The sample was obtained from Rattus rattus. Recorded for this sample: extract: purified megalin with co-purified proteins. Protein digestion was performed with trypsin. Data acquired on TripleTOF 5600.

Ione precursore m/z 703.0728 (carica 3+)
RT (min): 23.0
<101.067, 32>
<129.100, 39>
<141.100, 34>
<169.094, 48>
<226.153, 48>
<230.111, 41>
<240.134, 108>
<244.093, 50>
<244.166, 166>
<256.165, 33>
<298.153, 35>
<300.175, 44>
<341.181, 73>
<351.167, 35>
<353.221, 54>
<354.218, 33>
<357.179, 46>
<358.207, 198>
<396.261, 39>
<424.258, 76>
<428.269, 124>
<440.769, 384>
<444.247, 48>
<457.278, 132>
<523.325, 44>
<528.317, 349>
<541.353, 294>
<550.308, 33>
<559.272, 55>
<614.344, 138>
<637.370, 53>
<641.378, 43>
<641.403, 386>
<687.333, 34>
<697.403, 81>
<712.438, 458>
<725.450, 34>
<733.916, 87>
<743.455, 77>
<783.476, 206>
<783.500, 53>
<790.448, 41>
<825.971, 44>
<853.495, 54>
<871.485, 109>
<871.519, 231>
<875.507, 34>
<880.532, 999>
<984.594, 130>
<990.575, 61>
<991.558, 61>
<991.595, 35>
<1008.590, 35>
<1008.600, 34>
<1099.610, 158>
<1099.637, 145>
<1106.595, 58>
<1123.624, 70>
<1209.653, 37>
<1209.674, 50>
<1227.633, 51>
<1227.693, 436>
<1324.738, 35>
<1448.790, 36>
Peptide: KWLITTQLDQPAAIAVNPK
P(correct): 99%
Other candidates: none
Mods: none | Elemental formula: C97H159N25O27 | Monoisotopic mass: 2106.1837 Da | Share of listed intensity explained: 85% | Measured neutral mass: 2106.197 Da
Labelled peaks: internal-PAA = 240.134, internal-DQ = 244.093, y2 = 244.166, internal-AAI = 256.165, b2-NH3 = 298.153, internal-WL = 300.175, y3-NH3 = 341.181, internal-PAAI = 353.221, internal-QLD = 357.179, y3 = 358.207, internal-PAAIA = 424.258, b3 = 428.269, y9²⁺ = 440.769, internal-ITTQ = 444.247, y4 = 457.278, internal-PAAIAV = 523.325, y5 = 528.317, b4 = 541.353, b9²⁺ = 550.308, b10²⁺ = 614.344, y6 = 641.403, precursor-NH3³⁺ = 697.403, y7 = 712.438, b6-H2O = 725.450, b13²⁺ = 733.916, b6 = 743.455, y8 = 783.476, b14²⁺ = 790.448, b15²⁺ = 825.971, b7-H2O = 853.495, b7 = 871.519, b16²⁺ = 875.507, y9 = 880.532, b8 = 984.594, y10-NH3 = 991.558, y10 = 1008.590, b9 = 1099.610, y11-NH3 = 1106.595, y11 = 1123.624, b10-H2O = 1209.653, b10 = 1227.693, b11 = 1324.738, b13-H2O = 1448.790